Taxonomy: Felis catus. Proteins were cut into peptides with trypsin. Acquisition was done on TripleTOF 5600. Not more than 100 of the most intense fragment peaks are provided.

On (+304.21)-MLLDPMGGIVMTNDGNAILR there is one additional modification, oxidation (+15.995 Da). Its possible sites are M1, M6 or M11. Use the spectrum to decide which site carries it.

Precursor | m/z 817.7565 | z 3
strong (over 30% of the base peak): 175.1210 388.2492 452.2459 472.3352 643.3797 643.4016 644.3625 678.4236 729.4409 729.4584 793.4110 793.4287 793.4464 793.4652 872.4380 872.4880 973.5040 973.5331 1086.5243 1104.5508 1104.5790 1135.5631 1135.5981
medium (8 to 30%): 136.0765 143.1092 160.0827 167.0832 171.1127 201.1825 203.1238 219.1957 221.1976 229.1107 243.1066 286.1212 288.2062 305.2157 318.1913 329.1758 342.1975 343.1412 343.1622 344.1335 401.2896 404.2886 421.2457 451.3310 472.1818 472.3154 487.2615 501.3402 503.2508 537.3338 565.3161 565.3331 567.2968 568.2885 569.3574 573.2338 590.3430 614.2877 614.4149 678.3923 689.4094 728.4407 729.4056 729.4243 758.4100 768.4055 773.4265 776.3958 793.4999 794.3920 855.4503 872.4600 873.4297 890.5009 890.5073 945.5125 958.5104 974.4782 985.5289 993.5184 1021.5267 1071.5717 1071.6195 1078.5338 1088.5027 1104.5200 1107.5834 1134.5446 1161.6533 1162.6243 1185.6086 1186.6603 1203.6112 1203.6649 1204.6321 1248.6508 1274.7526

Position of the modification: M1. Written out: (+304.21)-M(+15.99)LLDPMGGIVMTNDGNAILR. b1 at 452.2459, b3 at 678.4236 and b4 at 793.4464 will fit M1 but will not fit M6. Placement on M1 fits b1 at 452.2459, b3 at 678.4236 and b4 at 793.4464; placement on M11 does not.

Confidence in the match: very strong
Peak identities:
175.12,y1
286.12,internal PMG
288.21,y2
305.22,tag ion
343.14,internal PMGG
401.29,y3
452.25,b1
472.32,y4
487.26,y9(2+)
537.33,a2
565.33,b2
614.41,b3-CH4SO
643.38,y6
678.42,b3
729.44,b4-CH4SO
758.41,y7
793.45,b4
872.46,y8
872.49,b5-H2O
890.50,b5
973.50,y9
1021.53,b6
1086.52,y10-H2O
1104.55,y10
1107.58,a8
1135.56,b8
1185.61,y11-H2O
1203.61,y11
1248.65,b9